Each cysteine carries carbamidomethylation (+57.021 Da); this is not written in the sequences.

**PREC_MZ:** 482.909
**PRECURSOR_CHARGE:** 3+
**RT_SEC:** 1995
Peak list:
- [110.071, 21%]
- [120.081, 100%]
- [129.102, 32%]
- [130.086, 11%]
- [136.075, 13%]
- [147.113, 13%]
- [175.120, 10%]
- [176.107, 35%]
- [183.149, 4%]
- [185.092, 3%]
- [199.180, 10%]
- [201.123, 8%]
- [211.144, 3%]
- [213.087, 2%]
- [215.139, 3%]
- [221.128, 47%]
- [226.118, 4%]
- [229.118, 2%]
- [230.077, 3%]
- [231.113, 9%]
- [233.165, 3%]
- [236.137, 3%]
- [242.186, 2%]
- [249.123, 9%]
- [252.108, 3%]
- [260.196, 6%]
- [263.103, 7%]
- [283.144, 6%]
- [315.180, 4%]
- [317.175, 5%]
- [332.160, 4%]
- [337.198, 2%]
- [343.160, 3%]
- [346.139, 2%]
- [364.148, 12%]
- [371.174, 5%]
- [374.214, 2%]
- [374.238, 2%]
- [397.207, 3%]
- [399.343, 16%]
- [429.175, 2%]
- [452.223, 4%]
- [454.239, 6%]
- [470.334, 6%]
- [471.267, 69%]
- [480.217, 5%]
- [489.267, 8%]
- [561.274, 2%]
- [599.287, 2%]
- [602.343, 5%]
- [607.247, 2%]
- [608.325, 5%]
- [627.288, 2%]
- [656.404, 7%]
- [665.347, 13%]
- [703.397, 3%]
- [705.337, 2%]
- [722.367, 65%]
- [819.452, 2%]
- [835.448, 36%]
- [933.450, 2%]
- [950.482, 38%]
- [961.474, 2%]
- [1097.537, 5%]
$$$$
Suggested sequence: FTTFDLGGHPQAR - confident
Mods: none
Intensity explained: 67%
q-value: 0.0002
Protein match: small monomeric GTPase (409613, A0A7M7GQI6)
Position in protein: 66-78
Neutral mass: 1445.705 Da
Order not shown by the fragments: F1-T2, Q11-A12
Ion assignments: 110.071 = immonium H | 120.081 = immonium F | 175.120 = y1 | 201.123 = DL-CO internal | 221.128 = a2 | 226.118 = PQ internal | 229.118 = DL internal | 231.113 = b2-H2O | 236.137 = y4^2 | 249.123 = b2 | 252.108 = GGH internal | 263.103 = FD internal | 332.160 = b3-H2O | 343.160 = DLGG internal | 346.139 = TFD-H2O internal | 364.148 = TFD internal | 374.214 = y3 | 454.239 = y4-NH3 | 471.267 = y4 | 608.325 = y5 | 665.347 = y6 | 705.337 = y7-NH3 | 722.367 = y7 | 835.448 = y8 | 933.450 = y9-NH3 | 950.482 = y9 | 1097.537 = y10

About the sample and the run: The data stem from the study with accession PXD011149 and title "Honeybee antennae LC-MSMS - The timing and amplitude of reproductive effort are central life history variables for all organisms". Sample organism: Apis mellifera. For digestion, trypsin was used. The peptides were measured on Q Exactive.